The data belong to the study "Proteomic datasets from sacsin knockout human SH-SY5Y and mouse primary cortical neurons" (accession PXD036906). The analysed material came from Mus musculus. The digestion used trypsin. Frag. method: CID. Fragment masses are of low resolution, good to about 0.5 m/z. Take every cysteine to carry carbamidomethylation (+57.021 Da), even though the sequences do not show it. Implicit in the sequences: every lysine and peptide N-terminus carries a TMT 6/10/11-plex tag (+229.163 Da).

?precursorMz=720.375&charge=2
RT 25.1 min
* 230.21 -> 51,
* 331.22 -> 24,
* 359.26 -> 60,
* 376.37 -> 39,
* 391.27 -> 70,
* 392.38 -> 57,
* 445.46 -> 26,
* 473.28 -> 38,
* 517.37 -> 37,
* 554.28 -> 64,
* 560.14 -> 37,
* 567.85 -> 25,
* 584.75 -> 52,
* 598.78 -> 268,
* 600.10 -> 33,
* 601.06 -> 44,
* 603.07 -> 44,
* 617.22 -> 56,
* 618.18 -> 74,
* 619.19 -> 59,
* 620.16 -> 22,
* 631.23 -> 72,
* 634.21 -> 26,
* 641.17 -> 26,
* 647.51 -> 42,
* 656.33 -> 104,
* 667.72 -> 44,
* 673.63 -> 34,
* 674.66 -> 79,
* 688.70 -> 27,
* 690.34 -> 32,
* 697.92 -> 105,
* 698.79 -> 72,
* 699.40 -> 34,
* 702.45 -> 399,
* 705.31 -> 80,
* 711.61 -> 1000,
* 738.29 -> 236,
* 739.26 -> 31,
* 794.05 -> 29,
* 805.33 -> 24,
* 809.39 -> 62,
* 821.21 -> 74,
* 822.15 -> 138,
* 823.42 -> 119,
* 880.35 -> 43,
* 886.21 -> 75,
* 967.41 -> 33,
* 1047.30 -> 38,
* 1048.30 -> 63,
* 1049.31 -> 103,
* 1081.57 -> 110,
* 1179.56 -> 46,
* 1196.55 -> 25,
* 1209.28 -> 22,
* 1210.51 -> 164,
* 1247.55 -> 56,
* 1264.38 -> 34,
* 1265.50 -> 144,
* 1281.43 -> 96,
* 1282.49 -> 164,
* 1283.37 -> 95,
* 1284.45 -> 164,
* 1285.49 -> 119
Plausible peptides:
1. ENSAAPSPGRPQ	99%
Calculated monoisotopic mass: 1438.7367 Da
Matched intensity: 48%
Cleavages seen: 8 of 11
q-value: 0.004
Source protein: Paralemmin-1 (Palm, Q9Z0P4)
Residues: 110-121
Organism: Mus musculus
Cleavage: one end was not made by the enzyme
Fragment matches:
y(5) 554.28
y(6) 641.17
y(7) 738.29
y(8) 809.39
y(9) 880.35
y(10) 967.41
y(11) 1081.57
b(1) 359.26
b(2) 473.28
b(3) 560.14
b(4) 631.23
b(5) 702.45
b(10) 1196.55
b(10)^2 598.78
b(10)-NH3 1179.56
a(1) 331.22
a(11) 1265.50
prec-H2O^2 711.61
y(7) 13C 739.26